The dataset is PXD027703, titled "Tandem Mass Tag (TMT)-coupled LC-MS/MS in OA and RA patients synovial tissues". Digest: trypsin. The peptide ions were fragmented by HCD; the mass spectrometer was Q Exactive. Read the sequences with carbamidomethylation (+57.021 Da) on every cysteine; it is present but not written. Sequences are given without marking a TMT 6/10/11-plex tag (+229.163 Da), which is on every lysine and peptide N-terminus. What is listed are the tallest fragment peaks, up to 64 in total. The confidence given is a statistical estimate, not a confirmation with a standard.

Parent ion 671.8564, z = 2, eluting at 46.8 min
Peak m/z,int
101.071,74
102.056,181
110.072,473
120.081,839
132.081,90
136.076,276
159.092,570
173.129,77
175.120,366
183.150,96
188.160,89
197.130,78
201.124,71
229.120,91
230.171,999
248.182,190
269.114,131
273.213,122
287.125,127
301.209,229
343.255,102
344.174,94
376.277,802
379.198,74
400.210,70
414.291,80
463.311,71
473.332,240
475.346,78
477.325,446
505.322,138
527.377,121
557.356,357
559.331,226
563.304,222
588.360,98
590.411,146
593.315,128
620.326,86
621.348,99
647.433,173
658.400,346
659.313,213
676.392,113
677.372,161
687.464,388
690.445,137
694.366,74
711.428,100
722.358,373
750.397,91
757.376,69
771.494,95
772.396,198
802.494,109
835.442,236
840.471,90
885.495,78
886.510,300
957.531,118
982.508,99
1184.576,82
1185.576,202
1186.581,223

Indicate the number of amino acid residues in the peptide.
It has 8 residues.

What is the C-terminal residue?
R (arginine).

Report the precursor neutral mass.
Subtract 1.00728 from the m/z and multiply the result by 2: 1341.698 Da.

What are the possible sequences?
AYEELFWR
How sure: almost certain, 99%

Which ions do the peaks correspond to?
102.056 -> imm E, 120.081 -> imm F, 136.076 -> imm Y, 159.092 -> imm W, 175.120 -> y1, 230.171 -> cleaved tag, 273.213 -> a1, 301.209 -> b1, 344.174 -> y2-17, 593.315 -> b3, 621.348 -> y4, 694.366 -> a4, 722.358 -> b4, 750.397 -> y5, 835.442 -> b5, 982.508 -> b6